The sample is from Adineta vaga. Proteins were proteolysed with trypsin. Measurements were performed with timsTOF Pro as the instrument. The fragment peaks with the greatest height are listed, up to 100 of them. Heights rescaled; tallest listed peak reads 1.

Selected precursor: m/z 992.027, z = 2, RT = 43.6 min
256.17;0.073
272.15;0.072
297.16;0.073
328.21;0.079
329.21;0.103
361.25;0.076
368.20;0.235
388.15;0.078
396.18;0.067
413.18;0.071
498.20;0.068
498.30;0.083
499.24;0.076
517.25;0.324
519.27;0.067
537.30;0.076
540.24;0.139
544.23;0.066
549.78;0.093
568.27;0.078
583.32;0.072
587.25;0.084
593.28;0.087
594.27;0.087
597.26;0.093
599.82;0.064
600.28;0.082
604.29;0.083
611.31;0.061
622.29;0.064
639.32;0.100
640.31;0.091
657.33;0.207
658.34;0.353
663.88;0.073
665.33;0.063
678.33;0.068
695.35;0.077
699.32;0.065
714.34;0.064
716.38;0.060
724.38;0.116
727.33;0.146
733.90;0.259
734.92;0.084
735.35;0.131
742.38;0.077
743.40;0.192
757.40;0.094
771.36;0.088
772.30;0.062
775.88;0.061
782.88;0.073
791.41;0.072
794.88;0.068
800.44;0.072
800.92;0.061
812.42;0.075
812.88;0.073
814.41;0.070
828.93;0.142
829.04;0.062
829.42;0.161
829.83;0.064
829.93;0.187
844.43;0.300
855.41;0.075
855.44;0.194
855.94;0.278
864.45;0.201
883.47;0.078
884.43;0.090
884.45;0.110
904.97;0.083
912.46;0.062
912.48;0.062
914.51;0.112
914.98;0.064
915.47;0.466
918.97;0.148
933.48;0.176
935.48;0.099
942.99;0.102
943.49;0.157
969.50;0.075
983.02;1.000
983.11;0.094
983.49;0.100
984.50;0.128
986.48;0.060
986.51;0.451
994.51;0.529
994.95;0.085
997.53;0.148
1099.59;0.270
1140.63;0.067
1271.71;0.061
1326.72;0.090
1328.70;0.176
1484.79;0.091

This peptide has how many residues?
It contains 21 residues.

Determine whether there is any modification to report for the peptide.
Yes, the peptide has carbamidomethylation on C17.

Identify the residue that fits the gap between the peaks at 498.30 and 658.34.
The step is 160.04; cysteine (C) with carbamidomethylation has residue mass 160.03 and matches it.

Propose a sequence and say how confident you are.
{"VGVAGDSAGGLIAASVC(+57.02)HTIK": "firm"}

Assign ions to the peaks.
256.17,b3
498.30,y4
568.27,b7-H2O
639.32,b8-H2O
657.33,b8
658.34,y5
714.34,b9
733.90,y15-H2O^2+
757.40,y6
771.36,b10
791.41,y16-H2O^2+
828.93,y17^2+
844.43,y7
855.44,y18-H2O^2+
855.94,y18-NH3^2+
864.45,y18^2+
884.45,b11
904.97,y19-H2O^2+
915.47,y8
918.97,b20^2+
933.48,y20-H2O^2+
983.02,precursor-H2O^2+
986.51,y9
997.53,b12
1099.59,y10
1326.72,y13
1484.79,y15

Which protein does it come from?
Alpha/beta hydrolase fold-3 domain-containing protein (XAT740_LOCUS47910, A0A816AXN1, Adineta ricciae), residues 398 to 418; number of other genes with the same peptide: 11.

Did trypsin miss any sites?
None present.